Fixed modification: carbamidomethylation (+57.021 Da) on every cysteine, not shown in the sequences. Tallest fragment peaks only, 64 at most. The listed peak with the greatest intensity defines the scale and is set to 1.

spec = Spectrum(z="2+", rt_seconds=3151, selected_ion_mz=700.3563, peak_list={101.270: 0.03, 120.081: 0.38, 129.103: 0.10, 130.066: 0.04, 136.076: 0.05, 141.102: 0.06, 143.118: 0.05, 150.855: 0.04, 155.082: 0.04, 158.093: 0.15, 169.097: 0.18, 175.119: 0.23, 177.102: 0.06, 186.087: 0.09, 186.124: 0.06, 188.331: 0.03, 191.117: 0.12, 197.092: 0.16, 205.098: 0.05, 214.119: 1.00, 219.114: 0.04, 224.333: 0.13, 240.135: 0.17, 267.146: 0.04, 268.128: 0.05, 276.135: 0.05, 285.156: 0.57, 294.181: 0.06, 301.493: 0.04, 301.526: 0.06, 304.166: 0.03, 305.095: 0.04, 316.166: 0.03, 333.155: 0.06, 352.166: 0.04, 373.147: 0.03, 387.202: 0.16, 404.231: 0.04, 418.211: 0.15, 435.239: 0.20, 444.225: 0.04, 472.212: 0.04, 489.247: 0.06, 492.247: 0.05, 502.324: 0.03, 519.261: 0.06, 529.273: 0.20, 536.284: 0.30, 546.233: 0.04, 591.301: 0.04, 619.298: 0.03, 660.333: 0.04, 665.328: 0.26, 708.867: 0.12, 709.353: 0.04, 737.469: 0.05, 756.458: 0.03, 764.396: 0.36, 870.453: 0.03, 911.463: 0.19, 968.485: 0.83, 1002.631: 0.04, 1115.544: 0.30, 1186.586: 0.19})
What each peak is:
ion	m/z
y1 +R	175.119
y3 +PY	435.239
y4 +T	536.284
y5 +E	665.328
y6 +V	764.396
y7 +F	911.463
y8 +G	968.485
y9 +F	1115.544
y10 +A	1186.586
b2 +VN	214.119
b3 +A	285.156
b5 +FG	489.247
y1-NH3	158.093
y3-NH3	418.211
y4-NH3	519.261
b2-NH3	197.092
b3-H2O	267.146
b3-NH3	268.128
a2	186.124
int. FG-CO	177.102
int. NA	186.087
int. AF-CO	191.117
int. FG	205.098
int. AF	219.114
int. AFG	276.135
int. GFV	304.166
int. NAF	333.155
int. FGF	352.166
Imm-F	120.081
Imm-Y	136.076
Possible identities:
1. VNAFGFVETPYR 99%
Elemental formula: C66H94N16O18; Explained intensity: 74%; Backbone bonds with an ion: 9 of 11; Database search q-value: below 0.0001; Precursor neutral mass: 1398.698 Da; Order taken from the database: V1-N2, P10-Y11

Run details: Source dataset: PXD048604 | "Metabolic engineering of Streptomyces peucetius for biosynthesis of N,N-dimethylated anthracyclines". Source species: Streptomyces peucetius subsp. caesius. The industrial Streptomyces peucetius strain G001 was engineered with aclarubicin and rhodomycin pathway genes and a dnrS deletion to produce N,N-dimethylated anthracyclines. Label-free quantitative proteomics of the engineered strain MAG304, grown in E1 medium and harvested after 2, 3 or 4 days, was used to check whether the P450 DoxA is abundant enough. Digestion enzyme: trypsin. Spectra from Q Exactive HF, fragmentation method HCD.